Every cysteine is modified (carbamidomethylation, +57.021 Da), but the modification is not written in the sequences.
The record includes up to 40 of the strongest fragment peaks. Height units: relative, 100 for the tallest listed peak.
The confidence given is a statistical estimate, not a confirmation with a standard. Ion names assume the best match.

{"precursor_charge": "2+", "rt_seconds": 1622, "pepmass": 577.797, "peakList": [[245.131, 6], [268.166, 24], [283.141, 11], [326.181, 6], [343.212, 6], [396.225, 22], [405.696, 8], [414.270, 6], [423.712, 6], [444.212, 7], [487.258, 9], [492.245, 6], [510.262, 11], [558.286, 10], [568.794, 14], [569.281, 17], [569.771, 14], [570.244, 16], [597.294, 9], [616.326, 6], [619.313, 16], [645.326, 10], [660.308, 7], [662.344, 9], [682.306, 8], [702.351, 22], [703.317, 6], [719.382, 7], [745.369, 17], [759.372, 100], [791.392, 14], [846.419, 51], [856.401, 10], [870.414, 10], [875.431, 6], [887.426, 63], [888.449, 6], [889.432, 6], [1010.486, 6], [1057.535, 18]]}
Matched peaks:
y9 759.372
y10 887.426
b3 268.166
y8 702.351
b4 396.225
y12 1057.535
precursor-NH3²⁺ 569.281
precursor-H2O²⁺ 568.794
b6 510.262
y10-NH3 870.414
y7 645.326
y6 558.286
y5 487.258
b7 597.294
y10²⁺ 444.212
y11-NH3²⁺ 492.245
y3-NH3 326.181
y3 343.212
Suggested sequence: PGLQGGSAGSPAR, 99%
Formula: C47H79N17O17 | Bond coverage: 8 of 12 | Observed mass: 1153.579 Da | Cleavage: one end was not made by the enzyme | Order not shown by the fragments: G2-L3, G9-S10, P11-R13

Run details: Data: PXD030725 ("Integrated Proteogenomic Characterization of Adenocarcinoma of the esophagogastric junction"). Taxon: Homo sapiens. Recorded for this sample: material: esophagogastric junction tissue. The digesting enzyme was trypsin. Which instrument? autoflex.